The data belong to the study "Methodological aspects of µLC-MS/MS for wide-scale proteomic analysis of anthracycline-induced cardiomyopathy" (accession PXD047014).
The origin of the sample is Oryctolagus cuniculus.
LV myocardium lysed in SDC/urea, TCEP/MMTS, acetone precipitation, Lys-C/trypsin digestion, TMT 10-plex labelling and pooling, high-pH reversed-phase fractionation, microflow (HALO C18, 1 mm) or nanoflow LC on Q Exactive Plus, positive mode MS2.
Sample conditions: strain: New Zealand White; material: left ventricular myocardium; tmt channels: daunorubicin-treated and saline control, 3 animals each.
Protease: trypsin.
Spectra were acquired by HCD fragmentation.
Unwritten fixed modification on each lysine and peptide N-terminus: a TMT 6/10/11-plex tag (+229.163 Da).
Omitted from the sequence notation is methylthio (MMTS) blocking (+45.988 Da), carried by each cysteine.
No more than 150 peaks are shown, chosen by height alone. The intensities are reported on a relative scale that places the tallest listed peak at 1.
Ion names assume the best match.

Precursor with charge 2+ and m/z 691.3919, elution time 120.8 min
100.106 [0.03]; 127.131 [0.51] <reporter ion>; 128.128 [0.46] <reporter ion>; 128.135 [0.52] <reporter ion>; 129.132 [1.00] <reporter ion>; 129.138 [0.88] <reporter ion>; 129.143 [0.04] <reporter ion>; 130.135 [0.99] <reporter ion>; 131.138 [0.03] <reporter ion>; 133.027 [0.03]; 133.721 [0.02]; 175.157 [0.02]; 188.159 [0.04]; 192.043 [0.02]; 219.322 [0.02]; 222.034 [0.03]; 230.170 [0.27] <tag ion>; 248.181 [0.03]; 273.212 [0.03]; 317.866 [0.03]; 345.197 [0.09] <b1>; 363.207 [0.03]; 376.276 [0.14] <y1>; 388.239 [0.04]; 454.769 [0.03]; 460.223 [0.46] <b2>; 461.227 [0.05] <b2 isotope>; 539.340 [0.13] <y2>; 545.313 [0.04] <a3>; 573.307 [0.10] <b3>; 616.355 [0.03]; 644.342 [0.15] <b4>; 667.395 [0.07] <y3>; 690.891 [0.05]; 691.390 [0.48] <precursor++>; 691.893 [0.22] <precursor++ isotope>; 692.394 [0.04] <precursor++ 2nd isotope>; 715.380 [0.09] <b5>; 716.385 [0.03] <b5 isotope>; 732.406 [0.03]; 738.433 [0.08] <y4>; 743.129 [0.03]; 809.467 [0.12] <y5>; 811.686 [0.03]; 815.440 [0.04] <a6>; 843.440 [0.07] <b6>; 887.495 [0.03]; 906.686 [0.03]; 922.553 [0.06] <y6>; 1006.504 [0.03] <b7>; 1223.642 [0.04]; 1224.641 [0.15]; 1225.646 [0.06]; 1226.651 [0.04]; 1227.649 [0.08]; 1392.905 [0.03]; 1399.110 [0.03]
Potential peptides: {"N[Deamidated]DIAAQYK": 0.99}
Chemical formula: C56[13C]8H102N12[15N]2O19
Theoretical neutral mass: 1380.7655 Da
Error: +2.7 ppm
Share of listed intensity explained: 88%
Bond coverage: 7 of 7
Source protein: Myoglobin (MB, P02170)
Organism: Oryctolagus cuniculus
Neutral mass: 1380.769 Da
Stretches of unproven order: none